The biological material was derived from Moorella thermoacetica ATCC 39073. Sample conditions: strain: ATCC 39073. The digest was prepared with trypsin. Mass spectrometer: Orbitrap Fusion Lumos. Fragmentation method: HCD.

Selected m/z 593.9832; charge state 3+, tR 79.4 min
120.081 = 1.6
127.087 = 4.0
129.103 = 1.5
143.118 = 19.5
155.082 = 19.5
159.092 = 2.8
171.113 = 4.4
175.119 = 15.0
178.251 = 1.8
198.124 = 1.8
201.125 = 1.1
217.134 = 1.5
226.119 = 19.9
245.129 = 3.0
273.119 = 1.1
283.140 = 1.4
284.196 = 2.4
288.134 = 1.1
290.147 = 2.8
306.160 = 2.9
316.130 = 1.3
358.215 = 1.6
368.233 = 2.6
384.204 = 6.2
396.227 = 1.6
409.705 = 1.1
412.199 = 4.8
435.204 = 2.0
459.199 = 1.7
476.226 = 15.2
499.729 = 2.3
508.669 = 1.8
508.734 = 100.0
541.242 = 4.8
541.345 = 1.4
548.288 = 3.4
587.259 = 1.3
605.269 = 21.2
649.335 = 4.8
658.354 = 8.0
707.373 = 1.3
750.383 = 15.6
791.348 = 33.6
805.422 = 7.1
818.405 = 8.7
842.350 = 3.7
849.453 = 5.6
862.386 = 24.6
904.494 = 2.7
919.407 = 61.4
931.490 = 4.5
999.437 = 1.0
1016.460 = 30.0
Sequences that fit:
1) LGFKDEQIVTTLEMR, very high
Formula: C78H130N20O25S; Monoisotopic mass: 1778.9237 Da; Intensity explained: 19%; Backbone bonds with an ion: 9 of 14
Peak identities: 175.119 [y1], 306.160 [y2], 435.204 [y3], 548.288 [y4], 649.335 [y5], 750.383 [y6], 849.453 [y7], 805.422 [y13 2+], 171.113 [b2], 818.405 [b7], 409.705 [b7 2+], 931.490 [b8], 143.118 [a2], 120.081 [imm F]
Probable second peptide in the scan: GLPGAWEWDR/2 at m/z 593.79, with 290.147 [y2], 396.227 [b5], 476.226 [y3], 605.269 [y4], 791.348 [y5], 862.386 [y6], 919.407 [y7], 1016.460 [y8]